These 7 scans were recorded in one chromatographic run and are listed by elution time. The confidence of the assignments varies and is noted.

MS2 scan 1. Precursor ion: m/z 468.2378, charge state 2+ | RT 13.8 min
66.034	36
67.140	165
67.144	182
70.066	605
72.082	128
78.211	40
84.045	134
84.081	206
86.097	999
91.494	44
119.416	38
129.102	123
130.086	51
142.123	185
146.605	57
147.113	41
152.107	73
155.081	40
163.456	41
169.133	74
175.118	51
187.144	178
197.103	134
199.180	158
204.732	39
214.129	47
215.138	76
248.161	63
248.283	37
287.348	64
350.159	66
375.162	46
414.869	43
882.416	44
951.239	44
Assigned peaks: immonium E-H2O 84.045, immonium K-NH3 84.081, immonium L/I 86.097, y1-H2O 129.102, y1-NH3 130.086, y1 147.113, a2 187.144, b2 215.138, y2 248.161
Peptide matches:
#1 LTTGEGETK | 0.40
#2 other | 0.60

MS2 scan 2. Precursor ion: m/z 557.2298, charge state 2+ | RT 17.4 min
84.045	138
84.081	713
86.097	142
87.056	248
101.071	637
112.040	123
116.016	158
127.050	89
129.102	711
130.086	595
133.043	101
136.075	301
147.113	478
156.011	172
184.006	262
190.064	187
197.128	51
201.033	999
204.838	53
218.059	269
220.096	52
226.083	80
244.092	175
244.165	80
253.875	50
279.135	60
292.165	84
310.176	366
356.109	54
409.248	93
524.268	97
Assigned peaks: -
Peptide matches: none found

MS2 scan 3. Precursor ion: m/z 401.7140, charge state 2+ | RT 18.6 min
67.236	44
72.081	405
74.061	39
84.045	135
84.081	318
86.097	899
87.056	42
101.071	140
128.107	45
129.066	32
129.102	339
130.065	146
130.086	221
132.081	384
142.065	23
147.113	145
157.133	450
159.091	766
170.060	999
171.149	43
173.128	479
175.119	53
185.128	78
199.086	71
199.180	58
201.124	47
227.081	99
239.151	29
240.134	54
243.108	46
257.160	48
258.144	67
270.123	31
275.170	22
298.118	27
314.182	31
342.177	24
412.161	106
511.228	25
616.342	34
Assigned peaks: immonium V 72.081, immonium Q-NH3 84.045, immonium K-NH3 84.081, immonium N 87.056, immonium Q 101.071, y1-H2O 129.102, y1-NH3 130.086, y1 147.113, immonium W 159.091, internal-GAN 243.108, y2-H2O 257.160, y2-NH3 258.144, y2 275.170, internal-NVQ 342.177, b4-NH3 412.161, b5-NH3 511.228, y6 616.342
Peptide matches:
#1 WGANVQK | 0.70
#2 other | 0.30

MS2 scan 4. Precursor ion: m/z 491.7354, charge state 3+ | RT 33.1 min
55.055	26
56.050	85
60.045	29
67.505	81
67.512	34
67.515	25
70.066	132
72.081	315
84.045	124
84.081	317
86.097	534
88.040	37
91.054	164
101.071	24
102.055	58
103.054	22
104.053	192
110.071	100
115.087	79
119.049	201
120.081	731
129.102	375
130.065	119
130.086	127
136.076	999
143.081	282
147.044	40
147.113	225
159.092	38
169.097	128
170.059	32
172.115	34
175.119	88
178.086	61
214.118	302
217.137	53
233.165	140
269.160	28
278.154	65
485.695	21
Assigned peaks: -
Peptide matches: no reliable match

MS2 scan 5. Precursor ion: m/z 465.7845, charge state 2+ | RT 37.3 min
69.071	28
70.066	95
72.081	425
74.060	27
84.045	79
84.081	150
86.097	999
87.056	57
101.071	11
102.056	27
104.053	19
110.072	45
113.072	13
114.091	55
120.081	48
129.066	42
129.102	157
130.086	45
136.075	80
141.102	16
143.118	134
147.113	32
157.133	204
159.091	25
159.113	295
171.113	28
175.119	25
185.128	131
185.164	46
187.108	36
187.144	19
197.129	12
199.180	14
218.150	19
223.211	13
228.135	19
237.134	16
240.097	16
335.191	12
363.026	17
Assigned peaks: -
Peptide matches: not identified

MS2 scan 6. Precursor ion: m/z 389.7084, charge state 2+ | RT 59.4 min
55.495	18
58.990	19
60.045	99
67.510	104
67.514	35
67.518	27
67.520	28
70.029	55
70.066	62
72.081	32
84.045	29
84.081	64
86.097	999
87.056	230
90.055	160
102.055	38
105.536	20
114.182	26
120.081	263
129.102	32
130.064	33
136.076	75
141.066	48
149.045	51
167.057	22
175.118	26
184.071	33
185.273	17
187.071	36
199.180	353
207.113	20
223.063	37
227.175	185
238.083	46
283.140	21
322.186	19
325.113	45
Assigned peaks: -
Peptide matches: not identified

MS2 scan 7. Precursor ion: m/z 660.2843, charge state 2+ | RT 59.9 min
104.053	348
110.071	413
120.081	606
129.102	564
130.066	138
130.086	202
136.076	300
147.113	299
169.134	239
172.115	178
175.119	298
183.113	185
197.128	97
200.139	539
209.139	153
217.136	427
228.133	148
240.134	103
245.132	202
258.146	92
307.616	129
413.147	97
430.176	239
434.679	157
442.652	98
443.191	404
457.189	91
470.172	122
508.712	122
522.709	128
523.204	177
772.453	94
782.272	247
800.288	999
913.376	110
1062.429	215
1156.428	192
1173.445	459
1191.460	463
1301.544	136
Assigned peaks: -
Peptide matches: no confident match

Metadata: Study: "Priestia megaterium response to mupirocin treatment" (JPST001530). The biological material was derived from Priestia megaterium NBRC 15308 = ATCC 14581. Conditions of this sample: strain: NBRC 15308 (ATCC 14581). The protein sample was treated with trypsin for digestion. The measurements were made on Q Exactive.